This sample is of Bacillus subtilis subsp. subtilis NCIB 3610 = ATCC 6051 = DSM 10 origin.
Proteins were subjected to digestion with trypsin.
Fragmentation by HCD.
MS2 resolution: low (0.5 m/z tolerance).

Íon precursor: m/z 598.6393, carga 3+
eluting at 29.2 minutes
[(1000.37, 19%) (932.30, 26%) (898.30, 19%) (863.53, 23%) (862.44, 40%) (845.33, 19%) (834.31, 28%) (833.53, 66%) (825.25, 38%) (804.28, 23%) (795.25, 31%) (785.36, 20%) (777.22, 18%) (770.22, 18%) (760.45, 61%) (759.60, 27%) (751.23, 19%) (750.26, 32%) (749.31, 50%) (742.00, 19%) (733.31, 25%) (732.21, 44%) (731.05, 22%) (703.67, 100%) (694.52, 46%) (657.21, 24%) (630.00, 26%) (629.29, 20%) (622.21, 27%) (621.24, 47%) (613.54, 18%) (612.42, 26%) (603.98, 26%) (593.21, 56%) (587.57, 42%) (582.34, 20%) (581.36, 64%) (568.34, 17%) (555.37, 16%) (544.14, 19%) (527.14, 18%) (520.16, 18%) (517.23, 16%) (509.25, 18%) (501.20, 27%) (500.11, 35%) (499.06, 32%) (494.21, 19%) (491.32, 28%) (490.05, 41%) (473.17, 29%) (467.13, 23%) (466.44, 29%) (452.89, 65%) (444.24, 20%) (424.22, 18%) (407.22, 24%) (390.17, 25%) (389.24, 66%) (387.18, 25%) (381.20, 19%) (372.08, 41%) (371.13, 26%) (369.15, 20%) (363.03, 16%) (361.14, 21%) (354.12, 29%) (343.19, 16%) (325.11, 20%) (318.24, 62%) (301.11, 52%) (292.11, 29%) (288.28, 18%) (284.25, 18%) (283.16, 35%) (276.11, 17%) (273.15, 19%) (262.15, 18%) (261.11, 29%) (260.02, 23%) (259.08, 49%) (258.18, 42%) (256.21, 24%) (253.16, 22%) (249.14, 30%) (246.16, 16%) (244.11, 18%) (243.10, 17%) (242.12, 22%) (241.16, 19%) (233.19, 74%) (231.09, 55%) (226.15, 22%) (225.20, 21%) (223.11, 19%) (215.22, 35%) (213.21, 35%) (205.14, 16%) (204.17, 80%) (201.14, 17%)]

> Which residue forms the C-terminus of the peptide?
Lysine, K.

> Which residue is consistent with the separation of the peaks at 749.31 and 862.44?
The spacing of 113.13 matches leucine or isoleucine (L/I), whose residue mass is 113.08.

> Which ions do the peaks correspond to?
204.17: y2
258.18: b2-H2O
276.11: b2
318.24: y3
389.24: y4 or b3
500.11: y9^2
587.57: b9^2
621.24: y6
703.67: b11^2 or y12^2
749.31: y7
833.53: y14^2
862.44: y8
863.53: y8+i

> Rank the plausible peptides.
KFIYQDHIQMTANGK, 0.99